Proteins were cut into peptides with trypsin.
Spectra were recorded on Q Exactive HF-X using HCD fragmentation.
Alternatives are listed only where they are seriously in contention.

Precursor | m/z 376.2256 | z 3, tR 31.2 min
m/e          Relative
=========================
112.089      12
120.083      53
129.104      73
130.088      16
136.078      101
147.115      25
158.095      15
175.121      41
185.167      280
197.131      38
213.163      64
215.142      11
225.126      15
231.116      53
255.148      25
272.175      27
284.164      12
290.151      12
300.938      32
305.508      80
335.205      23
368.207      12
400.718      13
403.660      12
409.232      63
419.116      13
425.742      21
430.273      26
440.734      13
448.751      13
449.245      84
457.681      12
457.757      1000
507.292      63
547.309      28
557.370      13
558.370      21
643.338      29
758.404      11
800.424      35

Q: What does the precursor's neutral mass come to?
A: Using (m/z − 1.00728) × 3, the mass is 1125.655 Da.

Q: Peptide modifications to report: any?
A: No, there is none to report.

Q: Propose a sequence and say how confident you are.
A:
* IVPNRFQPR (confidence 99%)

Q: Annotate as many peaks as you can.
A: 175.121 y1; 272.175 y2; 547.309 y4; 409.232 y6(2+); 457.757 y7(2+); 305.508 y7(3+); 507.292 y8(2+); 213.163 b2; 158.095 y1-NH3; 255.148 y2-NH3; 800.424 y6-NH3; 400.718 y6-NH3(2+); 449.245 y7-NH3(2+); 185.167 a2; 197.131 internal VP; 368.207 internal PNR; 643.338 internal PNRFQ; 112.089 R-NH3 immonium; 120.083 F immonium